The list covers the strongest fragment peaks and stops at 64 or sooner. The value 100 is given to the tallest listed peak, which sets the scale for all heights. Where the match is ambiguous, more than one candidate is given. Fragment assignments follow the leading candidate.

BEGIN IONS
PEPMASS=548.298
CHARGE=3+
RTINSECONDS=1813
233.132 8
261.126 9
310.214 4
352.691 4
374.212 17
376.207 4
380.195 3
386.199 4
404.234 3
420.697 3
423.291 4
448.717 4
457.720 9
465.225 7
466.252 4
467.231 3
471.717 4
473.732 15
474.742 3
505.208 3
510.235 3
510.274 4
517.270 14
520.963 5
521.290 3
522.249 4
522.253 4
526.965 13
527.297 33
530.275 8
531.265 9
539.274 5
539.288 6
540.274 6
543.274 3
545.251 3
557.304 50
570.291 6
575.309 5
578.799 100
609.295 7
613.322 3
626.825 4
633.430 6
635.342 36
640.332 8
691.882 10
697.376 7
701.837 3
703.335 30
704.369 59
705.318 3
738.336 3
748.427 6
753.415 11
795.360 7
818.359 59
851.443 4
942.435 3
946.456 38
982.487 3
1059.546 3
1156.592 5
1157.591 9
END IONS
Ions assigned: y4 = 517.270, y6 = 703.335, y7 = 818.359, y8 = 946.456, y8²⁺ = 473.732, y9 = 1059.546, y9²⁺ = 530.275, y10 = 1156.592, y10²⁺ = 578.799, y11²⁺ = 635.342, y12²⁺ = 691.882, y13²⁺ = 748.427, b2 = 261.126, b3 = 374.212, y3-NH3 = 386.199, y10-NH3²⁺ = 570.291, y11-NH3²⁺ = 626.825, b3-CH4SO = 310.214, b6-CH4SO = 633.430, a2 = 233.132, precursor-CH4SO³⁺ = 526.965, internal-PIKDGE = 640.332
Peptide call: M(ox)LIIPIKDGENIDR
Certainty: 99%
Molecular formula: C71H123N19O23S
Theoretical neutral mass: 1641.8760 Da
Matched intensity: 55%
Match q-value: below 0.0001
Observed mass: 1641.872 Da

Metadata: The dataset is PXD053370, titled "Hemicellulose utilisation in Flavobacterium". Sample species: Flavobacterium sp. F52. The sample: strain: DSM2064 (UW101); material: whole cells; medium: minimal A medium with glucose. The sample was digested using trypsin. Note that the instrument was Orbitrap Fusion.